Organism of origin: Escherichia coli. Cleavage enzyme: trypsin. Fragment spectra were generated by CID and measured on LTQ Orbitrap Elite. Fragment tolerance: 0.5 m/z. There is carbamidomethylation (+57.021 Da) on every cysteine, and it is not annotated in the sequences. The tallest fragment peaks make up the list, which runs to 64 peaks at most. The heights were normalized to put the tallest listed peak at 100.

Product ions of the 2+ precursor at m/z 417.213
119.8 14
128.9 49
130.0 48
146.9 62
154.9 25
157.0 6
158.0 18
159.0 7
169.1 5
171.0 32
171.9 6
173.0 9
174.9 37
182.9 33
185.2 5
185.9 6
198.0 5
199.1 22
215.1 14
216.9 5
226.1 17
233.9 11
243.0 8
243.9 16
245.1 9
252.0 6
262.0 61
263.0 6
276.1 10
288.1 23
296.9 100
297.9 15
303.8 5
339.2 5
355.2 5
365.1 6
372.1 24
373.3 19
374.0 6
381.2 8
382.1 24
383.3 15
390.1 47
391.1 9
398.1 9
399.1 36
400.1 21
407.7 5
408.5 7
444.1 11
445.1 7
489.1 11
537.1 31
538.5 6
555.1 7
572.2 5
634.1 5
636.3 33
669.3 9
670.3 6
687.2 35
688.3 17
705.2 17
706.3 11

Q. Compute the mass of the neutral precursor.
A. 832.411 Da [(m/z − 1.00728) × 2].

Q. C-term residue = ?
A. That is lysine (K).

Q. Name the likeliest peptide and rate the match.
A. [Gln->pyro-Glu]-QANFKDK
Confidence in the match: 98%
Close rivals: n/a

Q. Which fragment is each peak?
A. 146.9 -> y1, 262.0 -> y2, 390.1 -> y3, 537.1 -> y4, 182.9 -> b2, 296.9 -> b3, 444.1 -> b4, 572.2 -> b5, 687.2 -> b6, 128.9 -> y1-H2O, 243.9 -> y2-H2O, 634.1 -> y5-NH3, 705.2 -> y6-NH3, 555.1 -> b5-NH3, 154.9 -> a2, 119.8 -> imm(F), 391.1 -> y3 13C, 688.3 -> b6 13C

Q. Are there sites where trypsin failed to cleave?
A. 1 in total, after K5.

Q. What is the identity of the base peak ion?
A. m/z 296.9 is due to b3, that is, the first 3 residues (QAN), charge 1+.

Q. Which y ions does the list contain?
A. y1, y2, y3 and y4.